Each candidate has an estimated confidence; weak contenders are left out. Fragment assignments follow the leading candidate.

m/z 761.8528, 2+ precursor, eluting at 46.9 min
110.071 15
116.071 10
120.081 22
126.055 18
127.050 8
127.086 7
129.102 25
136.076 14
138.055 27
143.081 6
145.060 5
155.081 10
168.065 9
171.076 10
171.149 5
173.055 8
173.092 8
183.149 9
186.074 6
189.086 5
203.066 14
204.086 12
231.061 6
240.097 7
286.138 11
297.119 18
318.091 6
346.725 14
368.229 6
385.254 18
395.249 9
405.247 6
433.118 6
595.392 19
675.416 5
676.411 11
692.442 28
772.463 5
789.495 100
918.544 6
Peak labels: y3 +PRL (385.254); y5 +PL (595.392); y6 +P (692.442); y7 +P (789.495); y7^2 (395.249); y8 +E (918.544); b2 +GD (173.055); y3-17 (368.229); y6-17 (675.416); y7-17 (772.463); a2 (145.060); DSD internal (318.091); PPPL internal (405.247); DSDD internal (433.118)
Sequence: GDSDDDEPPPLPRL
How sure: 90%
Mods: none
Calculated monoisotopic mass: 1521.6947 Da
Explained intensity: 43%
Cleavages seen: 6 of 13
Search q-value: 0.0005
Measured neutral mass: 1521.691 Da

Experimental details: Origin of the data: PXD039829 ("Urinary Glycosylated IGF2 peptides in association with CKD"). Taxon: Homo sapiens. The sample: material: urine; method: CE-MS/MS, Orbitrap Velos, positive mode, HCD. No protease was used to prepare these peptides.